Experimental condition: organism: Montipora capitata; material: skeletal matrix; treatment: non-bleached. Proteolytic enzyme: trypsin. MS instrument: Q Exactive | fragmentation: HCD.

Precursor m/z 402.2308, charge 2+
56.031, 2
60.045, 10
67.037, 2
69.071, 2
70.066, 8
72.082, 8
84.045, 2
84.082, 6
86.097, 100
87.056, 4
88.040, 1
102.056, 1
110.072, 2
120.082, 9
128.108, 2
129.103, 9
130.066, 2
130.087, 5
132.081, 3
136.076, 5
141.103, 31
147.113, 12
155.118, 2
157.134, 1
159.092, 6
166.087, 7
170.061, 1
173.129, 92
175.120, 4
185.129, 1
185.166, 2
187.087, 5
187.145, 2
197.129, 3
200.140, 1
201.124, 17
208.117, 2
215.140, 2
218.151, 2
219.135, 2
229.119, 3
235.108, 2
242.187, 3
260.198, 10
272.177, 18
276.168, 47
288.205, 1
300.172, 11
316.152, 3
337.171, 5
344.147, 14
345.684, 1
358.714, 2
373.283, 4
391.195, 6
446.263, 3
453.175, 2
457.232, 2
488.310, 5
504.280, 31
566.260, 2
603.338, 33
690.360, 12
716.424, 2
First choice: SIDLDIK
Conf.: unlikely
Could also be: SLDDIIK [unlikely]; SLDDLLK [unlikely]; SIDDLLK [unlikely]
Neutral mass: 802.447 Da
Fragment matches, taking the likeliest candidate: a1 = 60.045 | imm(K-NH3) = 84.082 | imm(L/I) = 86.097 | imm(D) = 88.040 | y1-H2O = 129.103 | y1-NH3 = 130.087 | y1 = 147.113 | a2 = 173.129 | b2 = 201.124 | internal-ID = 229.119 | y2-H2O = 242.187 | y2 = 260.198 | b3 = 316.152 | internal-DLD = 344.147 | y6++ = 358.714 | internal-IDLD = 457.232 | y4 = 488.310 | y5 = 603.338 | y6 = 716.424